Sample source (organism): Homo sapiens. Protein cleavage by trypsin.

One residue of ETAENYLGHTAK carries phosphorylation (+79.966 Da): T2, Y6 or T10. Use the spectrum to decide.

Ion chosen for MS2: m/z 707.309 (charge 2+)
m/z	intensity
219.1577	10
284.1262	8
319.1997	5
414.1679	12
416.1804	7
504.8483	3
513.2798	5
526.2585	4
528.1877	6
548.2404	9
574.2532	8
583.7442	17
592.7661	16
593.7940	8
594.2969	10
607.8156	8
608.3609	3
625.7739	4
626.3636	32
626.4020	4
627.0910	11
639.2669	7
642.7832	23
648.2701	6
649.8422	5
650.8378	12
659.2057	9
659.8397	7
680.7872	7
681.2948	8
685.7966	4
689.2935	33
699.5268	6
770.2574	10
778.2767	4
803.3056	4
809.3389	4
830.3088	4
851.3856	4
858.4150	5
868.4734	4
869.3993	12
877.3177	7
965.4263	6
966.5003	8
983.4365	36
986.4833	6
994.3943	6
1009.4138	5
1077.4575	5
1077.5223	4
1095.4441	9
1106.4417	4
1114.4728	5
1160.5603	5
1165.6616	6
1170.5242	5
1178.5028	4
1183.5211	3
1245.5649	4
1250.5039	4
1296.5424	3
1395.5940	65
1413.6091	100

Supporting ion data: y7 at 869.3993, y8 at 983.4365 and y10 at 1183.5211. Fit: Y6, not T2. What is seen for y3 at 319.1997, y5 at 513.2798 and y6 at 626.3636 fits Y6 and does not fit T10. The modification sits at Y6, so the peptide is ETAENY(+79.97)LGHTAK.

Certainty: 99%
Peak annotations:
- 284.1262: b3-18
- 319.1997: y3
- 416.1804: int. TAEN
- 513.2798: y5
- 528.1877: b5-17
- 583.7442: y10-17^2
- 608.3609: y6-18
- 626.3636: y6
- 642.7832: y11^2
- 851.3856: y7-18
- 869.3993: y7
- 965.4263: y8-18
- 983.4365: y8
- 1095.4441: y9-17
- 1183.5211: y10
- 1413.6091: precursor